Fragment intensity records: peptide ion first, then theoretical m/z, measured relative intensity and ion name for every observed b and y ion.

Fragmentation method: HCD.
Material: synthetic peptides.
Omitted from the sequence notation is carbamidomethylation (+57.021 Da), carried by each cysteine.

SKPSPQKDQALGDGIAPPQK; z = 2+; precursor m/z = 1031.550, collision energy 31
216.134 Th, 3 (b2)
275.171 Th, 3 (y2)
372.224 Th, 17 (y3)
469.277 Th, 100 (y4)
540.314 Th, 15 (y5)
710.420 Th, 15 (y7)
797.415 Th, 3 (b16++)
831.944 Th, 8 (y16++)
868.452 Th, 4 (b8)
882.468 Th, 8 (y9)
923.987 Th, 26 (y18++)
995.552 Th, 6 (y10)
1067.548 Th, 5 (b10)
1180.632 Th, 4 (b11)
1194.648 Th, 9 (y12)
1309.675 Th, 5 (y13)
1352.680 Th, 6 (b13)
1522.786 Th, 6 (b15)
1593.823 Th, 28 (b16)
1662.881 Th, 5 (y16)

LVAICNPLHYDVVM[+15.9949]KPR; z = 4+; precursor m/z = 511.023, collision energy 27
213.160 Th, 32 (b2)
272.172 Th, 4 (y2)
274.155 Th, 2 (y4++)
284.197 Th, 6 (b3)
323.689 Th, 3 (y5++)
373.223 Th, 8 (y6++)
400.267 Th, 2 (y3)
457.580 Th, 2 (y11+++)
512.268 Th, 4 (y8++)
547.302 Th, 6 (y4)
548.938 Th, 36 (y13+++)
580.798 Th, 8 (y9++)
586.632 Th, 26 (y14+++)
610.311 Th, 88 (y15+++)
637.340 Th, 3 (y10++)
643.334 Th, 15 (y16+++)
646.370 Th, 4 (y5)
685.866 Th, 33 (y11++)
742.888 Th, 30 (y12++)
745.439 Th, 2 (y6)
822.903 Th, 100 (y13++)
860.466 Th, 2 (y7)
879.445 Th, 8 (y14++)
914.964 Th, 2 (y15++)
1023.529 Th, 3 (y8)
1160.588 Th, 1 (y9)

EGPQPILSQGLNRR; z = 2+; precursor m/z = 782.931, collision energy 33
175.119 Th, 19 (y1)
187.071 Th, 3 (b2)
284.124 Th, 4 (b3)
412.183 Th, 8 (b4)
577.344 Th, 30 (y10++)
615.369 Th, 3 (y5)
622.320 Th, 3 (b6)
641.373 Th, 1 (y11++)
689.899 Th, 19 (y12++)
718.410 Th, 100 (y13++)
743.427 Th, 1 (y6)
830.459 Th, 8 (y7)
943.543 Th, 5 (y8)
1056.627 Th, 2 (y9)
1153.680 Th, 17 (y10)
1390.744 Th, 5 (b13)

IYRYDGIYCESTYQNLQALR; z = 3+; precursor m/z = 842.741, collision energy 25
175.119 Th, 36 (y1)
277.155 Th, 1 (b2)
288.203 Th, 22 (y2)
359.240 Th, 47 (y3)
421.746 Th, 7 (y7++)
433.256 Th, 4 (b3)
441.229 Th, 2 (b7++)
487.299 Th, 49 (y4)
503.277 Th, 12 (y8++)
522.761 Th, 5 (b8++)
553.801 Th, 4 (y9++)
596.319 Th, 4 (b4)
597.317 Th, 5 (y10++)
600.383 Th, 27 (y5)
602.776 Th, 10 (b9++)
661.839 Th, 2 (y11++)
667.298 Th, 18 (b10++)
710.814 Th, 5 (b11++)
711.346 Th, 11 (b5)
714.426 Th, 70 (y6)
741.854 Th, 6 (y12++)
761.338 Th, 3 (b12++)
768.367 Th, 10 (b6)
823.386 Th, 4 (y13++)
842.484 Th, 100 (y7)
881.452 Th, 66 (b7)
906.898 Th, 6 (b14++)
963.920 Th, 8 (b15++)
1005.548 Th, 63 (y8)
1020.462 Th, 10 (b16++)
1044.515 Th, 49 (b8)
1084.491 Th, 4 (b17++)
1106.595 Th, 29 (y9)
1120.010 Th, 6 (b18++)
1125.534 Th, 3 (y18++)
1193.627 Th, 33 (y10)
1204.546 Th, 13 (b9)
1322.670 Th, 12 (y11)
1333.588 Th, 21 (b10)
1420.620 Th, 9 (b11)
1482.701 Th, 5 (y12)
1521.668 Th, 12 (b12)
1645.764 Th, 1 (y13)
1684.731 Th, 7 (b13)
1812.790 Th, 1 (b14)